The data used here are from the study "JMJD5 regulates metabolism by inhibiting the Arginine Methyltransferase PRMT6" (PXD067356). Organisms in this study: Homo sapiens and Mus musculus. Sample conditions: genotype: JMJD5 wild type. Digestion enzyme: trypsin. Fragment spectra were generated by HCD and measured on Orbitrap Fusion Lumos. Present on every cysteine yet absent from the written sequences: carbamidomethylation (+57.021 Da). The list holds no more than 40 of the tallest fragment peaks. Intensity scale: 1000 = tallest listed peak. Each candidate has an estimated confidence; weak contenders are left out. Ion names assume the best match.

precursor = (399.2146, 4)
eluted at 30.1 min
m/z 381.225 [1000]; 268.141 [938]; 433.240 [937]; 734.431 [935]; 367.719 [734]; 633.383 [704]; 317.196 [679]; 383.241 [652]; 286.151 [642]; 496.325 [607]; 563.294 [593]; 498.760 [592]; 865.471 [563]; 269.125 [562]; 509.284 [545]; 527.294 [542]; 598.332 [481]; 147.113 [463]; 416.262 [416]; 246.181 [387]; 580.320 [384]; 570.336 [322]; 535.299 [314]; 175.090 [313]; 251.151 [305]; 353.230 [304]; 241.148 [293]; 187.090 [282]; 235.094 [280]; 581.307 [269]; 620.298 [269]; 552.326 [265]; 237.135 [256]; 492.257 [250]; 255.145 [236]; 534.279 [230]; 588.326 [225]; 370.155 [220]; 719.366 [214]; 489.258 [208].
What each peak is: 147.113 y1, 246.181 y2, 383.241 y3, 496.325 y4, 633.383 y5, 317.196 y5^2, 734.431 y6, 367.719 y6^2, 865.471 y7, 433.240 y7^2, 498.760 y8^2, 534.279 y9^2, 286.151 b2, 527.294 b4, 598.332 b5, 268.141 b2-H2O, 269.125 b2-NH3, 381.225 b3-H2O, 509.284 b4-H2O, 255.145 b4-H2O^2, 580.320 b5-H2O, 581.307 b5-NH3, 570.336 a5, 237.135 int. HV, 251.151 int. HL, 370.155 int. MTH, 489.258 int. THLH
Sequence: ERLQAMMTHLHVK
Match probability: 99%
PTMs: none; Molecular formula: C68H116N22O18S2; Share of listed intensity explained: 78%; Bonds covered: 10 of 12; Measured neutral mass: 1592.829 Da; Order taken from the database: E1-R2, L3-Q4